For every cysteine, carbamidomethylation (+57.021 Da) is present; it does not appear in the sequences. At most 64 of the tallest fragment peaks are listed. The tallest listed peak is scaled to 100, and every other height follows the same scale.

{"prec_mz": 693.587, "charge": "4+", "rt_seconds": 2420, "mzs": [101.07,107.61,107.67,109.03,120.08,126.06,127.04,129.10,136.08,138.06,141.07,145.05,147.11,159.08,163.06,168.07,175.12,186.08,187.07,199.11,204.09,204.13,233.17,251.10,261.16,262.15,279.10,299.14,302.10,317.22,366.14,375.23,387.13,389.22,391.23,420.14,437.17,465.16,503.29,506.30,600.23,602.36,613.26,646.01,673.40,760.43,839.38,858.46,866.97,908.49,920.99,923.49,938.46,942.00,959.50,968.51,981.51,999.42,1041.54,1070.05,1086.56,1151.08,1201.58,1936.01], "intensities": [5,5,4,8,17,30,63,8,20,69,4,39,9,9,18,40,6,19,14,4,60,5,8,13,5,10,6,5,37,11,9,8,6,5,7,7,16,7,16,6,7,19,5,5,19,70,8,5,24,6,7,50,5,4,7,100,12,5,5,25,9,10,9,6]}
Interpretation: LFQVDHSKN[+1038.3751]FSILGK [fairly confident, 90%]
Matched intensity: 48% | Bond coverage: 5 of 14
Assigned peaks: 101.07: immonium Q, 120.08: immonium F, 129.10: y1-H2O, 138.06: ox HexNAc fragment, 147.11: y1, 168.07: ox HexNAc-2H2O, 186.08: ox HexNAc-H2O, 204.09: ox HexNAc, 204.13: y2, 233.17: a2, 261.16: b2, 317.22: y3, 366.14: ox HexHexNAc, 389.22: b3, 646.01: Y1^3, 760.43: y7-H2O, 866.97: Y0^2, 968.51: Y1^2, 1041.54: Y1+Fuc^2, 1070.05: Y2^2, 1151.08: Y3^2, 1936.01: Y1

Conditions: Species of origin: Actinia fragacea. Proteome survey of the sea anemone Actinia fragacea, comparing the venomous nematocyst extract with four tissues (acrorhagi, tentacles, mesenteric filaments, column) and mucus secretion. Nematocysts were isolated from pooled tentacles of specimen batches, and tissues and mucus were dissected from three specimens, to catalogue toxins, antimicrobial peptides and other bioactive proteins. Conditions of this sample: extract: SDT buffer protein extract, trypsin digest. Digestion of the proteins employed trypsin. Note that the data were acquired on Q Exactive HF with HCD fragmentation.